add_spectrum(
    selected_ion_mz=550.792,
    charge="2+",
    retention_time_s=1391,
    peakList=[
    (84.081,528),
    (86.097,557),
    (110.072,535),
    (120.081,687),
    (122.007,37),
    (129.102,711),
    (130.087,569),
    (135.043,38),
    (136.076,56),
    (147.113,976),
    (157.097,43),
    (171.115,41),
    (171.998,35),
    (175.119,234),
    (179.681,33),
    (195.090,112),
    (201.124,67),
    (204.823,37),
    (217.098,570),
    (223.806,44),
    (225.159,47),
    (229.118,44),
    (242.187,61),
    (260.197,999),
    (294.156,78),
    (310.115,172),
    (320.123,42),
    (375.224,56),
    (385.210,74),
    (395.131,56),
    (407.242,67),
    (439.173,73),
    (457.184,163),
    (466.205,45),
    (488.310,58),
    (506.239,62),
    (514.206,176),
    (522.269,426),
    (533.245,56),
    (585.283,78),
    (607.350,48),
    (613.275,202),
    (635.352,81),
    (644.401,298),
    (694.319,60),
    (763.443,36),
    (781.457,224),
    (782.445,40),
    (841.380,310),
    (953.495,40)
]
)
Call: FD(+57.02)HGVLDIK - weak / (+57.02)-FDHGVLDIK - very weak
Neutral mass: 1099.569 Da
Peak labels under the best match:
147.11 y1
260.20 y2
375.22 y3
488.31 y4
644.40 y6
781.46 y7
320.12 b2
457.18 b3
514.21 b4
613.28 b5
841.38 b7
129.10 y1-H2O
130.09 y1-NH3
242.19 y2-H2O
763.44 y7-H2O
439.17 b3-H2O
585.28 a5
157.10 internal-GV
195.09 internal-HG
201.12 internal-LD-CO
229.12 internal-LD
294.16 internal-HGV
310.12 internal-D(+57.02)H
385.21 internal-GVLD
407.24 internal-HGVL
466.21 internal-D(+57.02)HGV
84.08 immonium K-NH3
86.10 immonium L/I
110.07 immonium H
120.08 immonium F

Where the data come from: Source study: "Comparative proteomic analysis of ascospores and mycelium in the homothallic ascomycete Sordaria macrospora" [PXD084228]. The specimen is from Sordaria macrospora. The sample: genotype: wild type; medium: SWG medium. The peptides come from proteins digested with trypsin. For these measurements the instrument was Q Exactive HF and fragmentation was done by HCD.